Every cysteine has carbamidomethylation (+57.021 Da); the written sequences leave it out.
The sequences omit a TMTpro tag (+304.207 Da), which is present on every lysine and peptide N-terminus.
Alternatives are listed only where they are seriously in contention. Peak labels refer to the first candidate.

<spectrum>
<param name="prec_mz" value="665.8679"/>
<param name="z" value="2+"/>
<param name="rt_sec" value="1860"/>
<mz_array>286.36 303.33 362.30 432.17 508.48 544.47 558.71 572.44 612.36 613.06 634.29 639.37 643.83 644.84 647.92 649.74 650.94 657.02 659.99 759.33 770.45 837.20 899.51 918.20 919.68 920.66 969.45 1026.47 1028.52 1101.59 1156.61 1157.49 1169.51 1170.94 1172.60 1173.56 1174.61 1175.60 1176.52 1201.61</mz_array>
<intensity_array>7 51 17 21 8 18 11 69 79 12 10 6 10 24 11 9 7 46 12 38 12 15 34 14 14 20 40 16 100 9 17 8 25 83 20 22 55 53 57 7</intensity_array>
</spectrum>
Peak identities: 303.33 (y2), 362.30 (b1), 432.17 (y3), 544.47 (a3), 572.44 (b3), 657.02 (p-H2O²⁺), 759.33 (y6), 770.45 (b5), 899.51 (b6), 969.45 (y8), 1028.52 (b7), 1156.61 (b8), 1157.49 (b8 isotope)
Interpretation: GPLPTEEQR, high
PTMs: only the fixed ones
Molecular formula: C51[13C]7H96N14[15N]2O19
Monoisotopic mass: 1329.7213 Da
Backbone bonds with an ion: 6 of 8
Protein: Plectin (PLEC, Q15149)
Species: Homo sapiens
Measured neutral mass: 1329.721 Da
Residues whose order the peaks leave open: P2-L3, P4-T5

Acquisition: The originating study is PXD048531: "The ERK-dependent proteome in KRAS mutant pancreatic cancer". The sample was obtained from Homo sapiens. The study maps ERK-dependent protein and phosphosite changes in KRAS mutant pancreatic cancer cell lines treated with the selective ERK1/2 inhibitor SCH772984 or DMSO for 1 and 24 h. Each cell line forms one TMTpro 16-plex set (quadruplicates per condition and time), fractionated by high-pH reversed phase and analysed for global proteome and Fe-NTA/TiO2-enriched phosphoproteome. The sample: material: cultured cells; health: pancreatic ductal adenocarcinoma (KRAS mutant); extract: total peptides (global proteome); multiplexed conditions: SCH772984 1 uM vs vehicle (DMSO), 1 h and 24 h; fraction: 8. Protease: trypsin. The instrument was Orbitrap Fusion Lumos, and the fragmentation method was CID. Fragments were measured at unit resolution, so match them within 0.5 m/z.